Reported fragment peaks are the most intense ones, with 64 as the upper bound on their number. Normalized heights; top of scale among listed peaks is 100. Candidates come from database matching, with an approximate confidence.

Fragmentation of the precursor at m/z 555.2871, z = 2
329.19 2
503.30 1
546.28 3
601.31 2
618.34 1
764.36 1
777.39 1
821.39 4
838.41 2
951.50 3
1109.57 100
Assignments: 503.30 -> y4; 618.34 -> y5; 838.41 -> y7; 951.50 -> y8; 329.19 -> b4; 601.31 -> y5-NH3; 764.36 -> y6-NH3; 821.39 -> y7-NH3; 546.28 -> p-H2O^2; 1109.57 -> p
Peptide: ASLGYDATRR
Estimated probability: 0.99
Also possible: none
PTMs: none
Error: -2.6 ppm
Bond coverage: 5 of 9
Taxon: Caulobacter vibrioides
Neutral mass: 1108.560 Da
Stretches of unproven order: A1-S2, A7-R10

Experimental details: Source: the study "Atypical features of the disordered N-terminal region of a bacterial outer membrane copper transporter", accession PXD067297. Material from Caulobacter vibrioides NA1000 was analysed. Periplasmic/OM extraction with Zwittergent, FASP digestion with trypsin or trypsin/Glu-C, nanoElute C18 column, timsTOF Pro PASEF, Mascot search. Conditions of this sample: strain: NA1000; medium: PYE. The digestion used trypsin. Mass spectrometer used: timsTOF Pro.